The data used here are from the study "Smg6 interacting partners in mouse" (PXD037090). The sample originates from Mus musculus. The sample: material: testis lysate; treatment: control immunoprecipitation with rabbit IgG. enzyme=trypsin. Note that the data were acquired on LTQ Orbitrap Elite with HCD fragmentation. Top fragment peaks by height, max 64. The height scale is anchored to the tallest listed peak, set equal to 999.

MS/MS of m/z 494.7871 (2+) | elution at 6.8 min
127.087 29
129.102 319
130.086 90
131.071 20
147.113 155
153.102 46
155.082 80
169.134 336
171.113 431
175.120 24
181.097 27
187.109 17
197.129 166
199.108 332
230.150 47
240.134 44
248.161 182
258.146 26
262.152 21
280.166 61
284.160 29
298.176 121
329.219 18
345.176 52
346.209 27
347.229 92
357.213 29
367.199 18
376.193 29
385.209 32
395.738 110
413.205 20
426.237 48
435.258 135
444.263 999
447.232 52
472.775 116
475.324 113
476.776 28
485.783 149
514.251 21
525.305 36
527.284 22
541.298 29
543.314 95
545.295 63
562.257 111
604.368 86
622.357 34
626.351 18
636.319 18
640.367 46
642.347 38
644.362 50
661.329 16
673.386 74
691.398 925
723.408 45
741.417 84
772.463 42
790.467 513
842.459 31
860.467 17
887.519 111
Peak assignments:
129.102 → y1-H2O
130.086 → y1-NH3
147.113 → y1
169.134 → int(PV-CO)
171.113 → a2
181.097 → b2-H2O
187.109 → int(VS)
197.129 → int(PV)
199.108 → b2
230.150 → y2-H2O
240.134 → int(EK-H2O)
248.161 → y2
258.146 → int(EK)
280.166 → b3-H2O
284.160 → int(PVS)
298.176 → b3
329.219 → y3-H2O
345.176 → int(SEK)
347.229 → y3
357.213 → a4
367.199 → b4-H2O
385.209 → b4
395.738 → y7++
413.205 → int(PVSE)
435.258 → y8-H2O++
444.263 → y8++
475.324 → y4
485.783 → precursor-H2O++
514.251 → b5
541.298 → int(PVSEK)
604.368 → y5
640.367 → int(PVSEKV)
642.347 → b6
673.386 → y6-H2O
691.398 → y6
723.408 → b7-H2O
741.417 → b7
772.463 → y7-H2O
790.467 → y7
842.459 → b8
887.519 → y8
Candidate sequences: {"TPVSEKVTK": 0.99}
Chemical formula: C43H77N11O15 | Monoisotopic mass: 987.5601 Da | Precursor error: -0.4 ppm | Intensity explained: 86% | Bonds covered: 8 of 8 | Measured neutral mass: 987.560 Da | Residues the ladder does not order: none